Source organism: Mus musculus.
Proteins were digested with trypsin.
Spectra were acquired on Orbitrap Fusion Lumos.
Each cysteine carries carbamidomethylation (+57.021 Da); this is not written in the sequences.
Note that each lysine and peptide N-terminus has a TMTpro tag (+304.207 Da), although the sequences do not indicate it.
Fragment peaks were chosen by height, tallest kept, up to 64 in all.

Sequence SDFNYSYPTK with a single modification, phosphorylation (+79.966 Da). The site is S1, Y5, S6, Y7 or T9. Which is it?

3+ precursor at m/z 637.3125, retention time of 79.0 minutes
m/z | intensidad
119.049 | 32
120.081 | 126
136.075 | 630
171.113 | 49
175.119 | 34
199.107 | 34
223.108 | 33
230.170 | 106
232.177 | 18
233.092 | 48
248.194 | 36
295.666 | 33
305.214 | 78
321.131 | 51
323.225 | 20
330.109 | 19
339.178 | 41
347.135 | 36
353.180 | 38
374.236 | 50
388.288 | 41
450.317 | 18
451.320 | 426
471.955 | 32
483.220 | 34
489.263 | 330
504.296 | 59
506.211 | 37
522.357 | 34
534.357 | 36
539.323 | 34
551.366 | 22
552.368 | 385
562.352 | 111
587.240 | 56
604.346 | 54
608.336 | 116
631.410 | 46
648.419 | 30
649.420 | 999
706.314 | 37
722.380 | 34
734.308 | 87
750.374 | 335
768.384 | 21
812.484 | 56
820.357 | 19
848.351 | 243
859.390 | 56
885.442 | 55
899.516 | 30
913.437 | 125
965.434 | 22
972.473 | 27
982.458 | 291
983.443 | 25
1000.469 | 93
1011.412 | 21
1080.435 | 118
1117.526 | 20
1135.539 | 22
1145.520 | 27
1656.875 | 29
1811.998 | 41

There is a fit between b_2 at 587.240, b_3 at 734.308 and b_4 at 848.351 and S1, and none between b_2 at 587.240, b_3 at 734.308 and b_4 at 848.351 and Y5. b_2 at 587.240, b_3 at 734.308 and b_4 at 848.351 can be explained by S1 but not by S6. S1 fits b_3 at 734.308, y_4 at 812.484 and b_4 at 848.351; the alternative, Y7, fails to. S1 bears the modification, and the peptide is S(ph)DFNYSYPTK.

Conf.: 0.99
Assigned peaks:
y_1 +K 451.320
y_2 +T 552.368
y_3 +P 649.420
y_4 +Y 812.484
y_5 +S 899.516
b_2 +S(ph)D 587.240
b_3 +F 734.308
b_4 +N 848.351
b_5 +Y 1011.412
y_2-H2O 534.357
y_3-H2O 631.410
b_2-H3PO4 489.263
b_4-H3PO4 750.374
b_5-H3PO4 913.437
b_6-H3PO4 1000.469
b_6-H2O 1080.435
a_3 706.314
a_4 820.357
internal PT-CO 171.113
internal PT 199.107
immonium F 120.081
immonium Y 136.075
whole tag 305.214